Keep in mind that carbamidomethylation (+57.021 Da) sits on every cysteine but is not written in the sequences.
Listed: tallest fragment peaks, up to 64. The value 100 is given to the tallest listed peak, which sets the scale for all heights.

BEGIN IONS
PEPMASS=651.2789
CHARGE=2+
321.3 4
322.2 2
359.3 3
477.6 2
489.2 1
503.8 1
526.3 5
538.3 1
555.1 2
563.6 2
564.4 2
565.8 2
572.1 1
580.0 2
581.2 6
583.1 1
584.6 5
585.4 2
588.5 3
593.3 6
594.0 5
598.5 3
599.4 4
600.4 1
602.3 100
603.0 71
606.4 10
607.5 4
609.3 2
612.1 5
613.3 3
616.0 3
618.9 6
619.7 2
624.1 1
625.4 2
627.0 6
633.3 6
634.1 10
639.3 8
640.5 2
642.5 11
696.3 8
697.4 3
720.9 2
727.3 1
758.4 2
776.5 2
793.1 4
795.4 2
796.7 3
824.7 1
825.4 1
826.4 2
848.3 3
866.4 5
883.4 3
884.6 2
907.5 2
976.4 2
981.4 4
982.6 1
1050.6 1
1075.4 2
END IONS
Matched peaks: precursor-H3PO4^2 (602.3), precursor-H2O^2 (642.5), y6 (606.4), b5 (696.3), b4 (581.2), y3 (321.3), b8 (981.4), y6 isotope (607.5), b5 isotope (697.4), b8-H3PO4 (883.4), y6-H2O (588.5), y9-H3PO4 (976.4), b6-H3PO4 (727.3), b8 isotope (982.6)
First choice: ARS[+79.9663]WDEGVSSK
Certainty: 0.99
Modifications: phosphorylation on S3
Elemental formula: C51H81N16O22P
Precursor error: -1.3 ppm
Intensity explained: 43%
Cleavages seen: 3 of 10
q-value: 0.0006
Order not shown by the fragments: A1-W4, E6-V8, S9-K11

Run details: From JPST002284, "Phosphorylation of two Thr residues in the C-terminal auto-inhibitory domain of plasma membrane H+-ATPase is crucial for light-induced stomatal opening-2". The sample material stems from Arabidopsis thaliana. Digested with trypsin. Spectra from LTQ Orbitrap. Fragment masses are of low resolution, good to about 0.5 m/z.